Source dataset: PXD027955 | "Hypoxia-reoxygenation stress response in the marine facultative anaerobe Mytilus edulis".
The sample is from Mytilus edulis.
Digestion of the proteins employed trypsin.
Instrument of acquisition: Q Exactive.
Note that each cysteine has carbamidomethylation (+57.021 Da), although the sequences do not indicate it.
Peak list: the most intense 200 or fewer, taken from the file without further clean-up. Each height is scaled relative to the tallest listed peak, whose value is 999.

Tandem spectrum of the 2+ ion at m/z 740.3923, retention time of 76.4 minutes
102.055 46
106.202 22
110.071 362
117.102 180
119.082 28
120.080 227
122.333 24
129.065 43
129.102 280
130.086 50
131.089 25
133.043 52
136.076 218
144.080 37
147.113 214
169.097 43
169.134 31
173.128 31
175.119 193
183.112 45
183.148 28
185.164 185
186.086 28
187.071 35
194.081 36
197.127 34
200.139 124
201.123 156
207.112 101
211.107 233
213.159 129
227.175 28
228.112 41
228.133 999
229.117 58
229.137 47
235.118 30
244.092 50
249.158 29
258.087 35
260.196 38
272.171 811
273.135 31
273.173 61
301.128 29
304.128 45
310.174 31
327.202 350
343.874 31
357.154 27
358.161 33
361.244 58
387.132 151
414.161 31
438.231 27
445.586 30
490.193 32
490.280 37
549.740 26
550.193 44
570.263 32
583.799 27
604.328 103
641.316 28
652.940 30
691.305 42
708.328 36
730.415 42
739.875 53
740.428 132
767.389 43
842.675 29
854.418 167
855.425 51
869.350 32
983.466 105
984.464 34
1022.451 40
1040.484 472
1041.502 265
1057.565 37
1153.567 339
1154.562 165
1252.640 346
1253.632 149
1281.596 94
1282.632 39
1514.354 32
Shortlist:
* VQVLGESYNETLK (prob. 0.90)
PTMs: none
Calculated mass: 1478.7617 Da
Mass error: +5.7 ppm
Matched intensity: 52%
Residues whose order the peaks leave open: V1-Q2
What each peak is: 228.13 -> b2, 1040.48 -> y9, 327.20 -> b3, 1252.64 -> y11, 1153.57 -> y10, 129.10 -> y1-H2O, 211.11 -> b2-NH3, 136.08 -> immonium Y, 147.11 -> y1, 185.16 -> internal-VL-CO, 854.42 -> y7, 1154.56 -> y10 isotope, 213.16 -> internal-VL, 200.14 -> a2, 983.47 -> y8, 604.33 -> y5, 361.24 -> y3, 855.43 -> y7 isotope, 130.09 -> y1-NH3, 244.09 -> internal-NE, 229.14 -> b2 isotope, 102.06 -> immonium E, 767.39 -> y6, 260.20 -> y2, 490.28 -> y4, 187.07 -> internal-GE, 984.46 -> y8 isotope, 310.17 -> b3-NH3